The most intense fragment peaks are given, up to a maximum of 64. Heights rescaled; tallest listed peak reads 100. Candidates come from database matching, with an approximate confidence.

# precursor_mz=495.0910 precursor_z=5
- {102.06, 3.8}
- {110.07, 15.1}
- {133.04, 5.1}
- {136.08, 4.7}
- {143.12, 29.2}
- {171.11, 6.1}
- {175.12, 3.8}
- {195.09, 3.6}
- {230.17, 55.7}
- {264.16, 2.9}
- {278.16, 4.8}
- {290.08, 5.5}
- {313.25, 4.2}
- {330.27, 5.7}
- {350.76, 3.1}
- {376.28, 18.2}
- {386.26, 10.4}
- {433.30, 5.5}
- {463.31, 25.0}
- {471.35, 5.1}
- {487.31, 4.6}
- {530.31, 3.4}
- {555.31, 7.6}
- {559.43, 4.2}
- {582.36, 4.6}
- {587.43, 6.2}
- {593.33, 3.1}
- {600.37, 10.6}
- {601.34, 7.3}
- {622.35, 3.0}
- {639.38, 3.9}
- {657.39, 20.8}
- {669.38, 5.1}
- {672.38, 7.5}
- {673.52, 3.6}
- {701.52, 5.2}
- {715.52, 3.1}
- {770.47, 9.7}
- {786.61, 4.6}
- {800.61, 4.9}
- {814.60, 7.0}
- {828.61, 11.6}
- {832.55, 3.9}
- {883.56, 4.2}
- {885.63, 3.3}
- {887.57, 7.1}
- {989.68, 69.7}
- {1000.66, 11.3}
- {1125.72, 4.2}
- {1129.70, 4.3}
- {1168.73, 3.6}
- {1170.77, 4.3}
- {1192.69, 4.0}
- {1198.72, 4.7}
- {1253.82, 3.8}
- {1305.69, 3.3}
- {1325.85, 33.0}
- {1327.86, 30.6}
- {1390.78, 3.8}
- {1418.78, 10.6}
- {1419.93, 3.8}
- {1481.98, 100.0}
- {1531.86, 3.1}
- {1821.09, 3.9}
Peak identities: 376.28 y1 +K[+229.1629] | 463.31 y2 +S | 600.37 y3 +H | 657.39 y4 +G | 770.47 y5 +L | 883.56 y6 +L | 171.11 b2 +GI | 1170.77 b7 | 582.36 y3-H2O | 639.38 y4-H2O | 143.12 a2 | 530.31 int(K[+229.1629]GD) | 828.61 int(LK[+229.1629]K[+229.1629]) | 885.63 int(LK[+229.1629]K[+229.1629]G) | 887.57 int(K[+229.1629]K[+229.1629]GD) | 102.06 imm E | 110.07 imm H | 133.04 imm C(cam) | 230.17 whole tag
Ranked matches:
* GILK[+229.1629]K[+229.1629]GDEC[+57.0215]ELLGHSK[+229.1629] [firm, 99%]
Mods: a TMT 6/10/11-plex tag on K4, a TMT 6/10/11-plex tag on K5, carbamidomethylation on C9 and a TMT 6/10/11-plex tag on K16
Precursor mass error: +0.0 ppm
Matched intensity: 36%
Cleavages seen: 8 of 15
Observed mass: 2470.419 Da
Residues the ladder does not order: G1-I2, L3-D7, E8-E10

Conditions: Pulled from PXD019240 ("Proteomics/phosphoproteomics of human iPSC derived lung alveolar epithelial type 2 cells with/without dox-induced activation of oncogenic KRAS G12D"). The sample was sourced from Homo sapiens. Recorded for this sample: strain: iPSC line with NKX2-1 GFP and SFTPC tdTomato reporters; material: iPSC-derived alveolar epithelial type 2 cells; genotype: doxycycline-inducible KRAS G12D in AAVS1; extract: whole proteome; tmt mix: doxycycline vs vehicle. Protease: trypsin. Mass spectrometer used: Q Exactive HF-X. These are deconvoluted peaks, so an ion of higher charge, the precursor included, can appear at its 1+ m/z.